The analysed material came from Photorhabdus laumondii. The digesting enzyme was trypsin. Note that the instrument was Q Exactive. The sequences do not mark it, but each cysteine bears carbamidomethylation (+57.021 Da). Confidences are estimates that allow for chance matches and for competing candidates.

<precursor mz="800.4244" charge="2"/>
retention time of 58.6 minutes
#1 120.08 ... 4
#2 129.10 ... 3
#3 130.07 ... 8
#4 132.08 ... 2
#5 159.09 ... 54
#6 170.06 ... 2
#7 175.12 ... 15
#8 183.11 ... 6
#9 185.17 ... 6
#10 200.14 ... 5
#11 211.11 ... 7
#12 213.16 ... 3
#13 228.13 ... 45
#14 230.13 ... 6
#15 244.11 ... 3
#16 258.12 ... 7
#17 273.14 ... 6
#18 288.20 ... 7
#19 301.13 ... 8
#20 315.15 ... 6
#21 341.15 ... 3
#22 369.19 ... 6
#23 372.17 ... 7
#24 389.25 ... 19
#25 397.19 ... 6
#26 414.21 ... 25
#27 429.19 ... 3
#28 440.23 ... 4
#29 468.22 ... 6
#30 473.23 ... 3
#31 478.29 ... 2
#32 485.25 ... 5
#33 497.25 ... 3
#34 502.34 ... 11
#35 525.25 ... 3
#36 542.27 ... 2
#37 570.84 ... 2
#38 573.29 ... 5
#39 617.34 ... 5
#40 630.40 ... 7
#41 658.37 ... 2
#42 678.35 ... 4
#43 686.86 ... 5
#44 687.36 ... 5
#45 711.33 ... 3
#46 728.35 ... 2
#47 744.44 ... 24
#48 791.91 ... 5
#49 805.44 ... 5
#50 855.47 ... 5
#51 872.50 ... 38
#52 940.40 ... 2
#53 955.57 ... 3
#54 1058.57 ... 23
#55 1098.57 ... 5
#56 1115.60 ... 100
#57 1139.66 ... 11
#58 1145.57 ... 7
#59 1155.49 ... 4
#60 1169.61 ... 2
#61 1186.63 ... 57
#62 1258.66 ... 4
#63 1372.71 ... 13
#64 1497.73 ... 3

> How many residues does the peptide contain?
13 amino acid residues.

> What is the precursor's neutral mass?
The m/z less the proton mass (1.00728), all multiplied by 2, is 1598.834 Da.

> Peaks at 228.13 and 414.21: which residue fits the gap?
Gap: 186.08 | Match: tryptophan (W) | Residue mass: 186.08

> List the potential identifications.
LNWAGWQNQITLR
Estimated confidence: 0.99

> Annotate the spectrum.
159.09 [immonium W] | 175.12 [y1] | 200.14 [a2] | 211.11 [b2-NH3] | 228.13 [b2] | 230.13 [int(WA-CO)] | 244.11 [int(GW)] | 258.12 [int(WA)] | 273.14 [int(NW-CO)] | 288.20 [y2] | 301.13 [int(NW)] | 315.15 [int(WQ)] | 372.17 [int(NWA)] | 389.25 [y3] | 397.19 [b3-NH3] | 414.21 [b3] | 429.19 [int(WQN)] | 468.22 [b4-NH3] | 485.25 [b4] | 502.34 [y4] | 525.25 [b5-NH3] | 542.27 [b5] | 630.40 [y5] | 678.35 [y11-NH3++] | 686.86 [y11++] | 687.36 [y11++ isotope] | 711.33 [b6-NH3] | 728.35 [b6] | 744.44 [y6] | 791.91 [prec-NH3++] | 855.47 [y7-NH3] | 872.50 [y7] | 1058.57 [y8] | 1098.57 [y9-NH3] | 1115.60 [y9] | 1169.61 [y10-NH3] | 1186.63 [y10] | 1372.71 [y11]
Likely interfering peptide: RPLYQFPNELPSPLKPLMTR (3+, m/z 799.78): 617.34 [y5] | 658.37 [b5] | 805.44 [b6] | 955.57 [y8] | 1139.66 [y10] | 1145.57 [b9] | 1258.66 [b10]